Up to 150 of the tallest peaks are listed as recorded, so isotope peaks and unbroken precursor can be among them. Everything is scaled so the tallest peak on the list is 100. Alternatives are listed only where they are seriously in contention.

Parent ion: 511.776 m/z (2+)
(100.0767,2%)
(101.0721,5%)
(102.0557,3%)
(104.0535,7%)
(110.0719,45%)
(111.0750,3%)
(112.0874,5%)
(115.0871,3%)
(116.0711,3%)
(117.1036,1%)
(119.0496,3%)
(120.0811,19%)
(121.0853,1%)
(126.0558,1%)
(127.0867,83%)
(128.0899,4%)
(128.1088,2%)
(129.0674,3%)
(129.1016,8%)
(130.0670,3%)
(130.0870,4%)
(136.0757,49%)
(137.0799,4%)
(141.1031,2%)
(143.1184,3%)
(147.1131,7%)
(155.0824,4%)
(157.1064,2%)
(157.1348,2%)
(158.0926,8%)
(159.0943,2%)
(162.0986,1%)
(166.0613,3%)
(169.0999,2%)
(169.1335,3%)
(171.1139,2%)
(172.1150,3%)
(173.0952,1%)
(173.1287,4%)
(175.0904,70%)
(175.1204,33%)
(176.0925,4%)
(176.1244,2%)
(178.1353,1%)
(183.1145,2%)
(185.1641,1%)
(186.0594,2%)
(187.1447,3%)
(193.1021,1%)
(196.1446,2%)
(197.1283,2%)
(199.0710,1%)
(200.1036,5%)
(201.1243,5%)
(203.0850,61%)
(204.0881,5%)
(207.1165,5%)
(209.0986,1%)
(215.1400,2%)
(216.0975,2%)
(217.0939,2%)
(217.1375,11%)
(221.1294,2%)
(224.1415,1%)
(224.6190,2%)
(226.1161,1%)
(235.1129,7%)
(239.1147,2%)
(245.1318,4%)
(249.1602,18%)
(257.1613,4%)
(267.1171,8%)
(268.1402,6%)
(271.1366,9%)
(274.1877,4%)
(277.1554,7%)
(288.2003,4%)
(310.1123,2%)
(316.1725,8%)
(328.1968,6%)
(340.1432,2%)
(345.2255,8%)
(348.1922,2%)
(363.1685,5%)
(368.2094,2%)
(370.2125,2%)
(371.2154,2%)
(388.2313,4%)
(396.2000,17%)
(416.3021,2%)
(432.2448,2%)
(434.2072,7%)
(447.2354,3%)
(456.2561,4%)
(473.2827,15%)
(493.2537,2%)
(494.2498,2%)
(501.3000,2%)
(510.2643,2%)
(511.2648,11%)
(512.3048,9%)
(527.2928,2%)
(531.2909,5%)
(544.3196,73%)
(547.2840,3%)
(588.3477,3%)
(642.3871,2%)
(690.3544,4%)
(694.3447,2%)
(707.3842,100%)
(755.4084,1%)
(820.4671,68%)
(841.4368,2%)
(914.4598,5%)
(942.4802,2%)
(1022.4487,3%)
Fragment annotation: 175.1204: y1 +R, 274.1877: y2 +V, 345.2255: y3 +A, 473.2827: y4 +Q, 544.3196: y5 +A, 707.3842: y6 +Y, 820.4671: y7 +L, 203.0850: b2 +AM, 316.1725: b3 +L, 158.0926: y1-NH3, 257.1613: y2-NH3, 328.1968: y3-NH3, 456.2561: y4-NH3, 527.2928: y5-NH3, 690.3544: y6-NH3, 175.0904: a2, 143.1184: internal AV-CO, 171.1139: internal AV, 200.1036: internal AQ, 217.1375: internal ML-CO, 245.1318: internal ML, 249.1602: internal LY-CO, 277.1554: internal LY, 348.1922: internal LYA, 363.1685: internal YAQ, 434.2072: internal YAQA, 101.0721: Imm-Q, 104.0535: Imm-M, 112.0874: Imm-R-NH3, 136.0757: Imm-Y, 137.0799: Imm-Y isotope, 159.0943: y1-NH3 isotope, 176.0925: a2 isotope, 176.1244: y1 isotope, 204.0881: b2 isotope
Peptide matches:
1. AMLYAQAVR 0.99
Modified residues: none | Explained intensity: 61% | Bonds covered: 7 of 8 | Taxon: Rattus norvegicus | Order taken from the database: A1-M2

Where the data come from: Species of origin: Rattus norvegicus. Conditions of this sample: material: primary hippocampal neurons, immunoprecipitate; time: 10 days in vitro. For digestion, trypsin was used. MS used: Q Exactive HF-X. The software merged each recognised isotope cluster into one peak at charge 1.